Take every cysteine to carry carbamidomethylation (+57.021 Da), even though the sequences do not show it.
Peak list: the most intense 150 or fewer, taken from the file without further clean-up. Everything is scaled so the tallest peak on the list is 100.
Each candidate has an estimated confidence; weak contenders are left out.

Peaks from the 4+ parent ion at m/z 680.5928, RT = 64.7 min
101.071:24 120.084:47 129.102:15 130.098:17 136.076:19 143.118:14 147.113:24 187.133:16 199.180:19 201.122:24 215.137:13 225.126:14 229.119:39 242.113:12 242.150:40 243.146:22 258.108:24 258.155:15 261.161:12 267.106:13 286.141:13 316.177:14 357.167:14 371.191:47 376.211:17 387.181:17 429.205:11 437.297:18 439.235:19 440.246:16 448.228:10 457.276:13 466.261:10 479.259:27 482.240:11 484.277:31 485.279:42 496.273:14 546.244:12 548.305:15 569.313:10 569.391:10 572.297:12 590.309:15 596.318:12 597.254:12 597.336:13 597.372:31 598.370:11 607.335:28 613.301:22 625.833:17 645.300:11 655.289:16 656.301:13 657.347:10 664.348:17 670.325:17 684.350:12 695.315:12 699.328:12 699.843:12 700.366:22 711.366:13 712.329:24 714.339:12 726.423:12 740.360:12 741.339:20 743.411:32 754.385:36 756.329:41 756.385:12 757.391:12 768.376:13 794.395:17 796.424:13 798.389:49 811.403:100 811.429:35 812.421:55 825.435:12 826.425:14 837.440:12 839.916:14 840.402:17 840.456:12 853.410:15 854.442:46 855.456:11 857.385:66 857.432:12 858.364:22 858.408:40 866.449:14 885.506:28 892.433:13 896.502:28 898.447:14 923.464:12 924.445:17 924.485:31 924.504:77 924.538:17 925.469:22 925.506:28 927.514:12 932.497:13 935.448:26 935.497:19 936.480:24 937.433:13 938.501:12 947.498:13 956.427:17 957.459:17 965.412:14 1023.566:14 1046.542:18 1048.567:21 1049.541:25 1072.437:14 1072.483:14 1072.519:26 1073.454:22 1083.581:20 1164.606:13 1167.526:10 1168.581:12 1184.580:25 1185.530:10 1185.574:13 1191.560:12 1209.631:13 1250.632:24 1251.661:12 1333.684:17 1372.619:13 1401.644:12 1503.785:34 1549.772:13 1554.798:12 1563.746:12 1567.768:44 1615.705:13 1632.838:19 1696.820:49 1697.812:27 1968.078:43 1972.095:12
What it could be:
1. VIHEQFGIVEGLM[+15.9949]TTIHSYTATQK (0.99)
PTMs: oxidation on M13
Formula: C121H191N31O38S
Source protein: Glyceraldehyde-3-phosphate dehydrogenase (GAPDHS, H2QG30)
Residues whose order the peaks leave open: V1-E4, Q5-F6, T14-I16, T20-A21, T22-Q23
Ions assigned:
m/z 101.071: imm Q
m/z 120.084: imm F
m/z 129.102: y1-H2O
m/z 136.076: imm Y
m/z 147.113: y1
m/z 286.141: internal-VEG
m/z 376.211: y3
m/z 479.259: b4
m/z 548.305: y5
m/z 596.318: b11-H2O(2+)
m/z 625.833: y11(2+)
m/z 699.328: y12(2+)
m/z 711.366: y6
m/z 754.385: b6
m/z 794.395: b7-NH3
m/z 798.389: y7
m/z 811.403: b7
m/z 839.916: y15-H2O(2+)
m/z 840.402: y15-NH3(2+)
m/z 858.408: b23(3+)
m/z 866.449: y16-CH4SO(2+)
m/z 896.502: a8
m/z 898.447: y16(2+)
m/z 924.485: b8
m/z 935.448: y8
m/z 1023.566: b9
m/z 1209.631: b11
m/z 1250.632: y11
m/z 1549.772: y14-H2O
m/z 1567.768: y14
m/z 1696.820: y15
m/z 1697.812: y15 M+1

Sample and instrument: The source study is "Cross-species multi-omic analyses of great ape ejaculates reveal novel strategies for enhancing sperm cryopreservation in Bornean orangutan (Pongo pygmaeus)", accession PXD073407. The study covers Pan troglodytes and Pongo pygmaeus. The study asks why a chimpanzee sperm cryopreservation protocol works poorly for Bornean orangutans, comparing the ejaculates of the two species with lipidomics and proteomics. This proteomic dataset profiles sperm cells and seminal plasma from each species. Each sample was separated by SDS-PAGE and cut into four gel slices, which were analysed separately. Conditions of this sample: material: sperm cells. For digestion, trypsin was used. What were the spectra measured on? Orbitrap Fusion.